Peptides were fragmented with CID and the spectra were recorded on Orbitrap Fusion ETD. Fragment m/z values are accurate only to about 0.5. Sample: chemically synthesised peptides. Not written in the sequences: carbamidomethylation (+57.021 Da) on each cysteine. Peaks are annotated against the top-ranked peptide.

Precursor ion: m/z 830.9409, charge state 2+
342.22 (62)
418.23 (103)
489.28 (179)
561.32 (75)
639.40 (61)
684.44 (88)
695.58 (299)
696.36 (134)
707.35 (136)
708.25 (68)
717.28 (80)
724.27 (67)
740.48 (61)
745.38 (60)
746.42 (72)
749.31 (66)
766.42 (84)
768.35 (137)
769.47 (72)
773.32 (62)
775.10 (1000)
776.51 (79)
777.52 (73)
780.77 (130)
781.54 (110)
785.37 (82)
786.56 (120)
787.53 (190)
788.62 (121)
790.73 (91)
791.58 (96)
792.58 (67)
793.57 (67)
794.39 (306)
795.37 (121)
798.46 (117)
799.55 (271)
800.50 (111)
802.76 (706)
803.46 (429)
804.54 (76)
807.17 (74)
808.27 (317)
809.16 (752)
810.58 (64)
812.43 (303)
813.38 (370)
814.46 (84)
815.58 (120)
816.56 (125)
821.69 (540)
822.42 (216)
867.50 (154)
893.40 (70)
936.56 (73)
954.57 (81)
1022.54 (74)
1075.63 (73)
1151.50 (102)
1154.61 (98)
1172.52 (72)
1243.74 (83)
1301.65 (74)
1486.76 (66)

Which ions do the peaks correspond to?
418.23 -> y3; 489.28 -> y4; 707.35 -> y5; 794.39 -> y6; 893.40 -> y7; 1022.54 -> y8; 1151.50 -> y9; 639.40 -> b6; 768.35 -> b7; 867.50 -> b8; 954.57 -> b9; 1172.52 -> b10; 1243.74 -> b11; 1486.76 -> b13; 776.51 -> y6-H2O; 936.56 -> b9-H2O; 1154.61 -> b10-H2O; 740.48 -> a7; 821.69 -> p-H2O^2+; 708.25 -> y5 M+1; 769.47 -> b7 M+1; 795.37 -> y6 M+1

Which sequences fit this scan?
VLALLEEVSW[Dioxidation]AGWR
Confidence: 90%

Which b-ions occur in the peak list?
b6, b7, b8, b9, b10, b11 and b13.

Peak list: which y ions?
y3, y4, y5, y6, y7, y8 and y9.